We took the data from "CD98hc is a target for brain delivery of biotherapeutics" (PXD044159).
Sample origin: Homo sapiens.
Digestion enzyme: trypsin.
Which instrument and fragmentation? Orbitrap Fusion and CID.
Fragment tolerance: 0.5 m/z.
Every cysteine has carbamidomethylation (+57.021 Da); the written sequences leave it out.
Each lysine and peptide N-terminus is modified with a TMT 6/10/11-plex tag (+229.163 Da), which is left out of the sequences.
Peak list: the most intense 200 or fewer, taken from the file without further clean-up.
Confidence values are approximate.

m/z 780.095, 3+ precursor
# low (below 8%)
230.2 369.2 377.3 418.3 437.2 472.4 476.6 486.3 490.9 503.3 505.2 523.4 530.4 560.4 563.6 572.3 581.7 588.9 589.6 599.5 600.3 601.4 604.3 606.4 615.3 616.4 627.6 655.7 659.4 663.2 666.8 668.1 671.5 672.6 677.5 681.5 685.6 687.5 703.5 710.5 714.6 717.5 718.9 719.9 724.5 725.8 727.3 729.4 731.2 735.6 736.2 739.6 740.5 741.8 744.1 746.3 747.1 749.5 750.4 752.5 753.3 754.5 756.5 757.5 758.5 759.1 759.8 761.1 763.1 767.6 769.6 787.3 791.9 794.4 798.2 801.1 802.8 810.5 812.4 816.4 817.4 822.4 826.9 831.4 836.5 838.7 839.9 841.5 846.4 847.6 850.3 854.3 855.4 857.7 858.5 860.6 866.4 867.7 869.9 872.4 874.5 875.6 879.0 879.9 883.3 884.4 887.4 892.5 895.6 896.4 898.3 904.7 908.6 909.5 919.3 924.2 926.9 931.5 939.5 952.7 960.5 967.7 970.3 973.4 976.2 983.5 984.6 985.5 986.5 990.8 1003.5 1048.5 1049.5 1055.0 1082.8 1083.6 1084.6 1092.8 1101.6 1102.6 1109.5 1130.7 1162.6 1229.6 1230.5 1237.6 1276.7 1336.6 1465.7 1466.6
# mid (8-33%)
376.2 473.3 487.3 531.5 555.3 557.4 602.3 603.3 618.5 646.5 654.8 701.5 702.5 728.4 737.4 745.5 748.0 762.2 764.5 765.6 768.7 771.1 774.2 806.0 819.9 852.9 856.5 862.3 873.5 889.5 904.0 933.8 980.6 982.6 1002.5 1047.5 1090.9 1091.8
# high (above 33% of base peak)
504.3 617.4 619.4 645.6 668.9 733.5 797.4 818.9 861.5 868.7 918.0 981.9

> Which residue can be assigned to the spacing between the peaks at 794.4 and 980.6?
Peak-to-peak difference 186.2; matches tryptophan (W), residue mass 186.1.

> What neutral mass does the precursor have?
Applying (m/z − 1.00728) × 3 yields 2337.263 Da.

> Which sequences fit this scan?
QLEHGWEQVEQQIQK
Confidence in the match: 0.90

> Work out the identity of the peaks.
376.2: y(1) | 377.3: y(1) isotope | 487.3: y(2)-NH3 | 504.3: y(2) | 505.2: y(2) isotope | 555.3: b(7)^2+ | 572.3: a(3) | 600.3: b(3) | 617.4: y(3) | 618.5: y(3) isotope | 619.4: b(8)^2+ | 668.9: b(9)^2+ | 728.4: y(4)-NH3 | 729.4: y(4)-NH3 isotope | 733.5: b(10)^2+ | 737.4: b(4) | 745.5: y(4) | 746.3: y(4) isotope | 774.2: parent-H2O^3+ | 794.4: b(5) | 797.4: b(11)^2+ | 856.5: y(5)-NH3 | 857.7: y(5)-NH3 isotope | 861.5: b(12)^2+ | 873.5: y(5) | 874.5: y(5) isotope | 918.0: b(13)^2+ | 980.6: b(6) | 981.9: b(14)^2+ | 1002.5: y(6) | 1003.5: y(6) isotope | 1101.6: y(7) | 1102.6: y(7) isotope | 1109.5: b(7) | 1229.6: y(8) | 1230.5: y(8) isotope | 1237.6: b(8) | 1336.6: b(9) | 1465.7: b(10) | 1466.6: b(10) isotope

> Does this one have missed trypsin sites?
Missed sites: 0.

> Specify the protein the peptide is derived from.
Nesprin-2 (SYNE2, Q8WXH0), residues 2602 to 2616.

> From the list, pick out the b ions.
b3, b4, b5, b6, b7, b8, b9, b10, b11, b12, b13 and b14.

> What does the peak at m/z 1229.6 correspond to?
The peak at m/z 1229.6 is the ion y(8), which here means the last 8 residues (QVEQQIQK), charge 1+.